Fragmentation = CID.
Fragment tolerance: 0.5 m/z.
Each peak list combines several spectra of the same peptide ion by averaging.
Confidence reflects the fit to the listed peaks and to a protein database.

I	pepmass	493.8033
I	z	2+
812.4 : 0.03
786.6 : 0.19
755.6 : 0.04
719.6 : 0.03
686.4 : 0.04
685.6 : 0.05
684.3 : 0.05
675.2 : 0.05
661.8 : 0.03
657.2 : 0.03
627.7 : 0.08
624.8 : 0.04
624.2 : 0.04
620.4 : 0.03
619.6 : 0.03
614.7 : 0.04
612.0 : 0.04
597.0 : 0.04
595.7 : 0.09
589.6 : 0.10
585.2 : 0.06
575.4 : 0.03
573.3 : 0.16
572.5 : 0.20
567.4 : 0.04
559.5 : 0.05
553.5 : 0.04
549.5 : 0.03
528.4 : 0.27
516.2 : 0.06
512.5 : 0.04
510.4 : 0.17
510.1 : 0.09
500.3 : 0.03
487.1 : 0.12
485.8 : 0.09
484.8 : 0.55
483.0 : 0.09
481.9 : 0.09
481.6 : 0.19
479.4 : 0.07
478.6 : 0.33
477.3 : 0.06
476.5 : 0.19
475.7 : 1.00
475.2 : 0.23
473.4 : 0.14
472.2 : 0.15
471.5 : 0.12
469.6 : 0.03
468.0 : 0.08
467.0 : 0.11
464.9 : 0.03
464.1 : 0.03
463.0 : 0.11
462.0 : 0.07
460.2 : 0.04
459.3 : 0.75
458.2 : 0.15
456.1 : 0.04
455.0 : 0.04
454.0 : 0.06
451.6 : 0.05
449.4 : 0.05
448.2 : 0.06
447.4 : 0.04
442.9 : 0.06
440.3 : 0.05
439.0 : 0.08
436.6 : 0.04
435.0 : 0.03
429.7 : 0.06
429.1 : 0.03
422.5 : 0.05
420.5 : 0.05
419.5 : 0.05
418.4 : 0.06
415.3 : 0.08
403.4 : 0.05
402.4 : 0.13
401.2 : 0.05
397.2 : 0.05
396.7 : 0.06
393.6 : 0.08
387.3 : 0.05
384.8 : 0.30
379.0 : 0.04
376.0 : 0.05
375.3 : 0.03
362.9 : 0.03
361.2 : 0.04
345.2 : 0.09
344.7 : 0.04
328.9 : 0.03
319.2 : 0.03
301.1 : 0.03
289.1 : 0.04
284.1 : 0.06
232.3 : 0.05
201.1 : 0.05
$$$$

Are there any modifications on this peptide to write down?
No, none.

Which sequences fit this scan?
VTTLLGGLGR
Confidence: 0.99
Alternative assignments: nothing close

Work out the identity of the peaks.
b2 201.1; y2 232.3; y3 345.2; a4 387.3; y4 402.4; y4 isotope 403.4; b4 415.3; y5 459.3; y5 isotope 460.2; prec-H2O^2+ 484.8; b5-H2O 510.4; b5 528.4; b6-H2O 567.4; y6 572.5; y7 685.6; b8 755.6; y8 786.6

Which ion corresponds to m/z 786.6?
For m/z 786.6, the assignment is y8: the last 8 residues (TLLGGLGR), charge 1+.

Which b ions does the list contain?
b2, b4, b5 and b8.

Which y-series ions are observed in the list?
y2, y3, y4, y5, y6, y7 and y8.

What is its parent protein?
DNA-directed RNA polymerase, mitochondrial (rpo41, O13993), residues 398 to 407.